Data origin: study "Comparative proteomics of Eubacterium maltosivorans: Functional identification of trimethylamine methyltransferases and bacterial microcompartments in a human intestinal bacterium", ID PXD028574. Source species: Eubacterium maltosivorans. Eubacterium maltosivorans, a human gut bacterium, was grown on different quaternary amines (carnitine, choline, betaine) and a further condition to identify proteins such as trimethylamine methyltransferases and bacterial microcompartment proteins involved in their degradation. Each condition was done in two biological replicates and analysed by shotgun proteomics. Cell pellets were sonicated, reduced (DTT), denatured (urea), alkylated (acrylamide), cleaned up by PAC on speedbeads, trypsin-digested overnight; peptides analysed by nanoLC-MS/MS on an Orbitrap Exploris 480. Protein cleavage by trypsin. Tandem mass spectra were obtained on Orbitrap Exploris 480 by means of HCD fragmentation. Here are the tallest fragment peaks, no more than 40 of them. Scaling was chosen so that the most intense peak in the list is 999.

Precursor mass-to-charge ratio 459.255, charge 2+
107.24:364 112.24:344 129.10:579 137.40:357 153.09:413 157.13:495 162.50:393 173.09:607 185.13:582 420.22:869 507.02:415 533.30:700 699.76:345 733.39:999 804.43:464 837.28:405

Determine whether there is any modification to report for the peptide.
No modifications to list.

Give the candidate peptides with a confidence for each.
LAEAIGTSR, secure

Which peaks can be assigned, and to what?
{"y7+": 733.39, "y4+": 420.22, "y5+": 533.30, "b2+": 185.13, "a2+": 157.13, "y8+": 804.43}

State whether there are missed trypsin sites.
Missed cleavages: none.

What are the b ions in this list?
b2.

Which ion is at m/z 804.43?
The peak at m/z 804.43 comes from y8+, that is, the last 8 residues (AEAIGTSR), charge 1+.

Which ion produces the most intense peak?
The peak at m/z 733.39 comes from y7+, that is, the last 7 residues (EAIGTSR), charge 1+.